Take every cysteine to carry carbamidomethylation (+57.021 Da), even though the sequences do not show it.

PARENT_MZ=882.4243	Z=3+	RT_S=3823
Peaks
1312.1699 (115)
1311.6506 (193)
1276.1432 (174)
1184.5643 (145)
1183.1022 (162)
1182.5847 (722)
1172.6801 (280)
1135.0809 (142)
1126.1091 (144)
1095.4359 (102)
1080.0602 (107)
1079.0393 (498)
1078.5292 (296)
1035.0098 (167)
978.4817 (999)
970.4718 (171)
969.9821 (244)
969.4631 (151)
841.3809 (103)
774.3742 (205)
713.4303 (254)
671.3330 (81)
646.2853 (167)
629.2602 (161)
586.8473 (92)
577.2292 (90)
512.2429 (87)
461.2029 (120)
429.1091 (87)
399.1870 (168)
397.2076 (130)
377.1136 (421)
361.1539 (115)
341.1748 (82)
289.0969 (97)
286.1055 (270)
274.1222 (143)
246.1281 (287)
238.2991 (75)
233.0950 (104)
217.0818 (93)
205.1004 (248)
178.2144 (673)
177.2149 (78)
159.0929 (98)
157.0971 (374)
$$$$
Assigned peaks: y3 +SYK 397.2076, y10 1182.5847, y17^2+ 978.4817, y19^2+ +SL 1078.5292, y20^2+ +L 1135.0809, b2 +TD 217.0818, b3 +C 377.1136, b5 +LS 577.2292, internal CLS 361.1539, internal PSFE 461.2029, internal PSFENA 646.2853, y19^2+ isotope 1079.0393
ID: TDCLSLPSFENAKPMGEKKDSYK
Posterior probability: 90%
Mods: only the fixed ones | Formula: C114H181N29O39S2 | Error: -0.1 ppm | Matched intensity: 39% | Neutral mass: 2644.251 Da | Residues the ladder does not order: T1-D2, P7-K13, P14-D20, S21-K23

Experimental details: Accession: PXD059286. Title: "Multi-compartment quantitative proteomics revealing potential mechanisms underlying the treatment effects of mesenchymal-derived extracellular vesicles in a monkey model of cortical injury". Origin (species): Macaca mulatta. The sample: material: depleted plasma; health: cortical injury of primary motor cortex; time: 14 days after injury (before second infusion). Digestion: trypsin. The instrument in this experiment was Orbitrap Fusion Lumos; ions were fragmented by HCD.